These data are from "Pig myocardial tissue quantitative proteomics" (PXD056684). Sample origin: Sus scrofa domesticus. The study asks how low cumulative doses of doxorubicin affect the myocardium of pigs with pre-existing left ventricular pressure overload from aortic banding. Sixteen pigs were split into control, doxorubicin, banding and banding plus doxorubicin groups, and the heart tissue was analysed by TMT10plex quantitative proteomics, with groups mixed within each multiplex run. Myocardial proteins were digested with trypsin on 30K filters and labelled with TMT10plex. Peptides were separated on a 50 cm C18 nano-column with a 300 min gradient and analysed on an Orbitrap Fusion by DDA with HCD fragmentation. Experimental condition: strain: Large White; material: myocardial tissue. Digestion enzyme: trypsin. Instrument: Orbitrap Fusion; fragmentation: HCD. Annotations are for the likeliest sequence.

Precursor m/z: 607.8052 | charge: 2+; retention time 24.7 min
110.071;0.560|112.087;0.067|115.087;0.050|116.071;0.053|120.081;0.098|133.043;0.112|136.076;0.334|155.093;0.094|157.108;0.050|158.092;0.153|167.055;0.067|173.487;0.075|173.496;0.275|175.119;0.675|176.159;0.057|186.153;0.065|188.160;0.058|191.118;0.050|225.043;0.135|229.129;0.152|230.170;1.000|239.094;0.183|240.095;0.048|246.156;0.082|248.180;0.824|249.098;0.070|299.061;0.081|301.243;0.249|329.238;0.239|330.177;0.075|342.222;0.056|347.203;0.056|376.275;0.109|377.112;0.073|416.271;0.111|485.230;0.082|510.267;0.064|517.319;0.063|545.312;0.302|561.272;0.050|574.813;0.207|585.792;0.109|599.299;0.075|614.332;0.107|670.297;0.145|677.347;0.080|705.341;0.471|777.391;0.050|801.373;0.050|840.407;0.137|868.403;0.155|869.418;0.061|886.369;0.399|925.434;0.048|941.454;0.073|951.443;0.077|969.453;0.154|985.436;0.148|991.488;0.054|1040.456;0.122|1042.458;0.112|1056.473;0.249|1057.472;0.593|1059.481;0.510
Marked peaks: 175.12 y1+; 246.16 y2+; 347.20 y3+; 510.27 y4+; 670.30 y5+; 886.37 y7+; 329.24 b1+; 416.27 b2+; 545.31 b3+; 705.34 b4+; 868.40 b5+; 969.45 b6+; 157.11 y1-H2O+; 158.09 y1-NH3+; 229.13 y2-NH3+; 330.18 y3-NH3+; 951.44 b6-H2O+; 301.24 a1+; 517.32 a3+; 677.35 a4+; 840.41 a5+; 941.45 a6+; 377.11 internal-SEC(+57.02); 112.09 imm. R-NH3; 133.04 imm. C(cam); 136.08 imm. Y; 230.17 intact tag
Rank 1: (+229.16)-VSEC(+57.02)YTAR
How sure: 99%
PTMs: a TMT 6/10/11-plex tag on the N-terminus and carbamidomethylation on C4; Bonds covered: 7 of 7; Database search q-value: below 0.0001; Observed mass: 1213.596 Da; Order not fixed by the main ion series: none